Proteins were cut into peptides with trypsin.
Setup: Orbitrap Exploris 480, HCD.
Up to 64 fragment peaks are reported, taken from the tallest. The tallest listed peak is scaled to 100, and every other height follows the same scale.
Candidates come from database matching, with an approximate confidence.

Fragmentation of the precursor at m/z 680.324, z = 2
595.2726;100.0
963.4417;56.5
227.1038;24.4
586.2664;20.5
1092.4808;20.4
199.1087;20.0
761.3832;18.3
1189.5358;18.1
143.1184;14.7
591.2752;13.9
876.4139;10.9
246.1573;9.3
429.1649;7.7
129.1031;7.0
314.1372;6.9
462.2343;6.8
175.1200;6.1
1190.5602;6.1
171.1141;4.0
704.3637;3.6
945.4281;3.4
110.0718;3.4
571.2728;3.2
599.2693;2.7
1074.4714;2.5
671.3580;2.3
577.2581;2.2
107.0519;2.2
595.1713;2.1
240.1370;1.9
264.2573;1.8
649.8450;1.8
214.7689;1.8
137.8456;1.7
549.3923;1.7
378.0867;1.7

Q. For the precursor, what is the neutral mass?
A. Take the m/z, subtract 1.00728, multiply what remains by 2, and you get 1358.633 Da.

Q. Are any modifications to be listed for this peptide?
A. No modifications to list.

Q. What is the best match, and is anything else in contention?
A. GLPESDGIESEAR (confidence 0.99)

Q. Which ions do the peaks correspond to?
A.
595.2726	y11(2+)
963.4417	y9
227.1038	internal-PE
586.2664	y11-H2O(2+)
1092.4808	y10
199.1087	internal-PE-CO
761.3832	y7
1189.5358	y11
143.1184	a2
591.2752	y5
876.4139	y8
246.1573	y2
429.1649	internal-PESD
314.1372	internal-PES
462.2343	y4
175.1200	y1
171.1141	b2
704.3637	y6
945.4281	y9-H2O
571.2728	a6
599.2693	b6
1074.4714	y10-H2O